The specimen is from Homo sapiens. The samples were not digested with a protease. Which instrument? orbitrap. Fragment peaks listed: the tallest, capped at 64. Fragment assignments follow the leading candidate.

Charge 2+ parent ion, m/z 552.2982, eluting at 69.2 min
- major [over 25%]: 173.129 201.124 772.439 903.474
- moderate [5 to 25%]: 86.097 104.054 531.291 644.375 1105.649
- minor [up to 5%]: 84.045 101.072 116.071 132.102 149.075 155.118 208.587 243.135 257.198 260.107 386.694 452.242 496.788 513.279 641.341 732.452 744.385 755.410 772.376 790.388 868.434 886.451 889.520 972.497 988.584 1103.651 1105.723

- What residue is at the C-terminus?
  L/I, that is, leucine or isoleucine.

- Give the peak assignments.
  84.045: Imm-E-18
86.097: Imm-L/I
101.072: Imm-Q
104.054: Imm-M
132.102: y1
173.129: a2
201.124: b2
243.135: y2-18
260.107: internal MQ
452.242: y7(2+)
513.279: y4-18
531.291: y4
644.375: y5
755.410: y6-17
772.439: y6
886.451: y7-17
903.474: y7
972.497: b8

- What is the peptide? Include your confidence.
  TVMQLRNEL [0.99]